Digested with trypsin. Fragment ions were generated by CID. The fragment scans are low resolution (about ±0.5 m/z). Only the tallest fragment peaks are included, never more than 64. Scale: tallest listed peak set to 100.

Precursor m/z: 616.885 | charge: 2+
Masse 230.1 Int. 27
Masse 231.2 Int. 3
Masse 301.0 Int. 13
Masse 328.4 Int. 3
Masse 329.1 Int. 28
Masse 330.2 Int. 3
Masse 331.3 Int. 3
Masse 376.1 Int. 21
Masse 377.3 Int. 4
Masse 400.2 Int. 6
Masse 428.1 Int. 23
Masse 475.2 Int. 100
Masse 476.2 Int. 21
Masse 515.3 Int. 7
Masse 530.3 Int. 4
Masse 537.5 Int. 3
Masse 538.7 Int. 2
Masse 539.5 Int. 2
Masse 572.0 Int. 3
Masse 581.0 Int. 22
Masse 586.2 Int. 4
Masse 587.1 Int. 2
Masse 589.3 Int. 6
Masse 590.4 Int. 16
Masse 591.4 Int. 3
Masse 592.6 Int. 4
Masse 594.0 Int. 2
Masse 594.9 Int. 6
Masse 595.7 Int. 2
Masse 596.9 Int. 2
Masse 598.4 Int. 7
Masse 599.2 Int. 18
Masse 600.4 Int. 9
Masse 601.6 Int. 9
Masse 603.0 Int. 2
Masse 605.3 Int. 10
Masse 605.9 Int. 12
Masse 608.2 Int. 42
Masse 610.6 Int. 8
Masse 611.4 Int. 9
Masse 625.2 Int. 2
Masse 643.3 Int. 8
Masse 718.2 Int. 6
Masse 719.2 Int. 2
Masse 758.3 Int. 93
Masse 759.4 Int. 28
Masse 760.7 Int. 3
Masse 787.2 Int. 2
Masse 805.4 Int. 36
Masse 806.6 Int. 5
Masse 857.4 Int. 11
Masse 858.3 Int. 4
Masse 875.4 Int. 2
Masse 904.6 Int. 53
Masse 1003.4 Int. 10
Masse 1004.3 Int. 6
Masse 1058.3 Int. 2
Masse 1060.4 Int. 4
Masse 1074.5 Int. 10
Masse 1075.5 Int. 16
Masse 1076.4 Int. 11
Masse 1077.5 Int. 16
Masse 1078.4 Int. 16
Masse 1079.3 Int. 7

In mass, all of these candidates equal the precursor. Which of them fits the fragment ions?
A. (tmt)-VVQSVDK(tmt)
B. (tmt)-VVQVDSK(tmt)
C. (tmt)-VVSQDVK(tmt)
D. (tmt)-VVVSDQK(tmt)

Best fit: C

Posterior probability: 99%
Assigned peaks: 301.0 a_1, 329.1 b_1, 376.1 y_1, 400.2 a_2, 428.1 b_2, 475.2 y_2, 476.2 y_2 13C, 515.3 b_3, 590.4 y_3, 591.4 y_3 13C, 608.2 prec-18^2, 625.2 b_4-18, 643.3 b_4, 758.3 b_5, 759.4 b_5 13C, 805.4 y_5, 806.6 y_5 13C, 857.4 b_6, 858.3 b_6 13C, 904.6 y_6